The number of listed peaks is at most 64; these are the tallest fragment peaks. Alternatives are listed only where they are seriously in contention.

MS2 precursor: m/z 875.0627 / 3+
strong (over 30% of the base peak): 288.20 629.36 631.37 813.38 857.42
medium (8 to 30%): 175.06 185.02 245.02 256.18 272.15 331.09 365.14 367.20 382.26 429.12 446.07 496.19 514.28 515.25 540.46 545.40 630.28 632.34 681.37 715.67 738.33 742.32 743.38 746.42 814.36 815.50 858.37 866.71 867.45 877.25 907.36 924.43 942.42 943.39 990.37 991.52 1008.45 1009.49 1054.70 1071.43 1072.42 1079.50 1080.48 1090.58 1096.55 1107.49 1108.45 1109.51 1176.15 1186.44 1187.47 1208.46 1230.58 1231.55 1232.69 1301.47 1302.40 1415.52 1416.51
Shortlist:
1. ASNGNAR(+10.01)PETVTNDDEEALDEETK(+8.01) (secure, 99%)
Modifications: a heavy SILAC label on R7 and a heavy SILAC label on K24
Molecular formula: C91[13C]12H165N25[15N]6O48
Calculated monoisotopic mass: 2622.1648 Da
Error: +0.6 ppm
Matched intensity: 49%
Taxon: Homo sapiens
Neutral mass: 2622.166 Da
Peaks accounted for: 256.18 [y2 +TK(+8.01)] | 514.28 [y4 +EE] | 629.36 [y5 +D] | 742.32 [y6 +L] | 813.38 [y7 +A] | 942.42 [y8 +E] | 1071.43 [y9 +E] | 1186.44 [y10 +D] | 1301.47 [y11 +D] | 1415.52 [y12 +N] | 681.37 [b7] | 907.36 [b9 +PE] | 1008.45 [b10 +T] | 1107.49 [b11 +V] | 1208.46 [b12 +T] | 367.20 [y3-H2O] | 496.19 [y4-H2O] | 924.43 [y8-H2O] | 990.37 [b10-H2O] | 245.02 [a3] | 1079.50 [a11] | 1090.58 [y19(2+) or b11-NH3] | 630.28 [y5 13C] | 743.38 [y6 13C] | 814.36 [y7 13C] | 943.39 [y8 13C] | 1009.49 [b10 13C] | 1072.42 [y9 13C] | 1108.45 [b11 13C] | 1187.47 [y10 13C] | 1302.40 [y11 13C] | 1416.51 [y12 13C]

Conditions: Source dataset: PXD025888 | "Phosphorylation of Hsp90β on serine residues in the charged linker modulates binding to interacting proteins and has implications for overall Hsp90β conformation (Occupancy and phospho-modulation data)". Organism: Homo sapiens. Data acquired on Orbitrap Fusion. Fragments were measured at unit resolution, so match them within 0.5 m/z.